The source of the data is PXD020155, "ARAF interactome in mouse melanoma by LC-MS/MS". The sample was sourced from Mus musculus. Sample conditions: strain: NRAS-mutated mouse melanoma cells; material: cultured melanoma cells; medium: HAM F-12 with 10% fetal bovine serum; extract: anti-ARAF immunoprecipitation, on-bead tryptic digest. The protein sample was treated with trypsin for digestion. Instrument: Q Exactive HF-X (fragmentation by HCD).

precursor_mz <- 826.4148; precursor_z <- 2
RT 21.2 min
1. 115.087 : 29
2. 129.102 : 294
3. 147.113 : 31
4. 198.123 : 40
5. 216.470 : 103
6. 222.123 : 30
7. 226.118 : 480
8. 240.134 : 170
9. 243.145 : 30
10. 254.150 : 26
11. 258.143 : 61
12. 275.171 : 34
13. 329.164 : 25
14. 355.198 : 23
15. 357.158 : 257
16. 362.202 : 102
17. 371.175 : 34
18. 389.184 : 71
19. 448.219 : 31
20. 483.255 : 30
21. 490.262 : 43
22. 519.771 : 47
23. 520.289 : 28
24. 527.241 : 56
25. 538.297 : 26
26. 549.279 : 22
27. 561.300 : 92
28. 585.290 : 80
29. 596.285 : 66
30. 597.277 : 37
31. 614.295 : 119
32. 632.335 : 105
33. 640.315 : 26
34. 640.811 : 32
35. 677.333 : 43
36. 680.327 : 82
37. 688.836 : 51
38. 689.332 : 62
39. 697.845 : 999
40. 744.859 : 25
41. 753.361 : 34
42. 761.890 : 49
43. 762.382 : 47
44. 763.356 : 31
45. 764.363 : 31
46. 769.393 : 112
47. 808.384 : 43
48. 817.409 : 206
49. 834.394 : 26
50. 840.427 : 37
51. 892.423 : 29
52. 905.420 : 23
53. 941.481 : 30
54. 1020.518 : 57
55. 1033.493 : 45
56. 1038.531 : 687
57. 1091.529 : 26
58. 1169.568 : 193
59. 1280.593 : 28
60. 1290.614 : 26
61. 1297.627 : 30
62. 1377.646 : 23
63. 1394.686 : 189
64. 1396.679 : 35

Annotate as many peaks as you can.
y1 +K at 147.11, y2 +Q at 275.17, y3 +S at 362.20, y4 +Q at 490.26, y5 +A at 561.30, y6 +A at 632.34, y7 +H at 769.39, y8 +A at 840.43, y9 +T at 941.48, y10 +P at 1038.53, y10(2+) at 519.77, y11 +M at 1169.57, y11(2+) at 585.29, y12 +Q at 1297.63, y13 +P at 1394.69, y13(2+) at 697.85, y14(2+) +K at 761.89, b2 +EK at 258.14, b3 +P at 355.20, b4 +Q at 483.26, b5 +M at 614.30, b10 at 1091.53, b12 +AQ at 1290.61, b13 +S at 1377.65, b13(2+) at 689.33, b14(2+) +Q at 753.36, y1-H2O at 129.10, y10-H2O at 1020.52, y12-NH3 at 1280.59, y12-H2O(2+) at 640.32, y12-NH3(2+) at 640.81, y13-H2O(2+) at 688.84, b2-H2O at 240.13, b5-H2O at 596.29, b13-H2O(2+) at 680.33, p-H2O(2+) at 817.41, int PQ-CO at 198.12, int PQ at 226.12, int PQM at 357.16, int PTAHAA at 549.28

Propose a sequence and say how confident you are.
EKPQMPTAHAAQSQK, firm, 99%

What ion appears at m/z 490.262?
The peak at m/z 490.262 comes from y4, that is, the last 4 residues (QSQK), charge 1+.